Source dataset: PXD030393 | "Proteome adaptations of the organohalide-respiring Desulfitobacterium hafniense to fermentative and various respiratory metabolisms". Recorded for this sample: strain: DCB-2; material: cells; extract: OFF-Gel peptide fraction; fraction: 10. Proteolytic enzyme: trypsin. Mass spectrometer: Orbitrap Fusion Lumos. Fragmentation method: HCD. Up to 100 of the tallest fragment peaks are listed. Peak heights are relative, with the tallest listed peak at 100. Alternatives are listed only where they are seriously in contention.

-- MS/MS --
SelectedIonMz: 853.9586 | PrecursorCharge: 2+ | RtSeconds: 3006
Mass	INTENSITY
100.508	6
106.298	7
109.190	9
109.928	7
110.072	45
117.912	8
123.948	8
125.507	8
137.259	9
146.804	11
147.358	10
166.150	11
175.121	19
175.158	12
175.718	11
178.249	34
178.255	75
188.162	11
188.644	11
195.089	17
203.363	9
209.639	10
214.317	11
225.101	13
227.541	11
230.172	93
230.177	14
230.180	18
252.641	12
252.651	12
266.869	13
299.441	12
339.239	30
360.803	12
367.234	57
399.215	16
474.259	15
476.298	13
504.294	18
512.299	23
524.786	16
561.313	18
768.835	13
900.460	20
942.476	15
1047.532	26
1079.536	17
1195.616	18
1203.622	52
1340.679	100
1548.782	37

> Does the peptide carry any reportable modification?
Reportable modification: yes; a TMT 6/10/11-plex tag on the N-terminus.

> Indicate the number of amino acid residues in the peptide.
The peptide has 13 residues.

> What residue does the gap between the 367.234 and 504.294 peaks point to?
The gap amounts to 137.060; the matching residue is histidine (H) at residue mass 137.059.

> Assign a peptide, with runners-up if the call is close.
(+229.16)-HHGVFSATELHSR
Confidence: 0.99

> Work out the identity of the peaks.
110.072 imm(H), 175.121 y1, 195.089 internal-HG, 225.101 internal-HS, 230.172 tag ion, 339.239 a1, 367.234 b1, 399.215 y3, 474.259 b7-H2O++, 476.298 a2, 504.294 b2, 512.299 y4, 524.786 b8-H2O++, 561.313 b3, 900.460 y8, 1047.532 y9, 1195.616 b9, 1203.622 y11, 1340.679 y12

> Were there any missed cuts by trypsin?
It has none.

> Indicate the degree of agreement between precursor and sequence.
Expected m/z 853.9498; deviation +10.3 ppm.

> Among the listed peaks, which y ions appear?
y1, y3, y4, y8, y9, y11 and y12.